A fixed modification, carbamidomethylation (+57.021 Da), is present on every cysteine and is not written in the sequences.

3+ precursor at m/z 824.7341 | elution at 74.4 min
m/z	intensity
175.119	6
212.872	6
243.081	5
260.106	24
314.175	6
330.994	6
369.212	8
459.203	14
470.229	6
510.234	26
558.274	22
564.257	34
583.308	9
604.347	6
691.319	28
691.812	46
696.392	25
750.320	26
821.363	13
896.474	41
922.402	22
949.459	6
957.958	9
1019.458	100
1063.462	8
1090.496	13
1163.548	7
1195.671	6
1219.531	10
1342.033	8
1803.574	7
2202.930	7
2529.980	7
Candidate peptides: {"MQQAVPDKELLEAPTAGEGATCR": 0.99}
Calculated monoisotopic mass: 2471.1785 Da
Precursor error: +0.8 ppm
Cleavages seen: 11 of 22
Observed mass: 2471.180 Da
Stretches of unproven order: M1-Q2, Q3-A4, P6-L11, G17-E18, G19-C22
Peak assignments:
| m/z | ion |
|---|---|
| 175.119 | y1+ |
| 243.081 | b2-NH3+ |
| 260.106 | b2+ |
| 459.203 | b4+ |
| 510.234 | y10++ |
| 558.274 | b5+ |
| 564.257 | y5+ |
| 583.308 | int PDKEL |
| 696.392 | int PDKELL |
| 750.320 | y7+ |
| 821.363 | y8+ |
| 922.402 | y9+ |
| 949.459 | y18-NH3++ |
| 957.958 | y18++ |
| 1019.458 | y10+ |
| 1090.496 | y11+ |
| 1219.531 | y12+ |

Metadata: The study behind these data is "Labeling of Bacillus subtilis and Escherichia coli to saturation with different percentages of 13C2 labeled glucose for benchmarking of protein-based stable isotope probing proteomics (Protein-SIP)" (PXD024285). The study's record names Escherichia coli and Bacillus subtilis subsp. subtilis 6051-HGW. The sample: strain: K12; material: cells; medium: M9 minimal medium with glucose; treatment: glucose-2-13C labeling; dose: 0% 13C2 glucose (natural abundance). Protease: trypsin. These are HCD spectra acquired on Q Exactive Plus.